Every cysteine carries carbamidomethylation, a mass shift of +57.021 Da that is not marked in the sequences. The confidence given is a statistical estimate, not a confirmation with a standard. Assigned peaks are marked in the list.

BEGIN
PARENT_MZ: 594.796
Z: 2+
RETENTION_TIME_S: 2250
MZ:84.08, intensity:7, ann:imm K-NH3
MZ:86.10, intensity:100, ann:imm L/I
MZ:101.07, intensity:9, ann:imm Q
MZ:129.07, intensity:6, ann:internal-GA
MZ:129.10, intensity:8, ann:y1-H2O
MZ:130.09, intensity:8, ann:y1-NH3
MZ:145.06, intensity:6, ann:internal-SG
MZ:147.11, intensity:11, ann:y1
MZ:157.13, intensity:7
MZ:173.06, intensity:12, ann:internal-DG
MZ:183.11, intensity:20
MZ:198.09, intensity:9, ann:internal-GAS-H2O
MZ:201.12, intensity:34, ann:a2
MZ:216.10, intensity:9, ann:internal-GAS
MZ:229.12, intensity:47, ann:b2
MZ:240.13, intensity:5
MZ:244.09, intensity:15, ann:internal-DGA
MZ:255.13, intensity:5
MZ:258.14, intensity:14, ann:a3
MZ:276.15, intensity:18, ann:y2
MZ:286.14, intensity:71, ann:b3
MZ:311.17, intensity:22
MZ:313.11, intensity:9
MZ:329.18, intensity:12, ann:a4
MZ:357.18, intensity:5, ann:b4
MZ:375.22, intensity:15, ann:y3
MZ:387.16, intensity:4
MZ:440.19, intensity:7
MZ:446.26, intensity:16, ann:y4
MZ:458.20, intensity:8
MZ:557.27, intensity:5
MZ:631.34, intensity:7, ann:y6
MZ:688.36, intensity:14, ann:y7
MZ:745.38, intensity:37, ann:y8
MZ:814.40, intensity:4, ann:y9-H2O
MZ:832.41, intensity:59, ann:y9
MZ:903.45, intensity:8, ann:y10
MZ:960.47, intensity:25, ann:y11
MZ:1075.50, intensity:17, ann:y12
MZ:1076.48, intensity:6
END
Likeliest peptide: LDGASGGGQAVEK - secure, 99%
Mods: none
Backbone bonds with an ion: 11 of 12
Species: Glycine max
Residues whose order the peaks leave open: G8-Q9

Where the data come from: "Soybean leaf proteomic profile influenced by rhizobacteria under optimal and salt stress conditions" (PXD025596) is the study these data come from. Species: Glycine max. Sample details: material: leaf; setting: growth chamber, vermiculite; time: 28 days after planting. The protease here was trypsin. The instrument in this experiment was Q Exactive HF.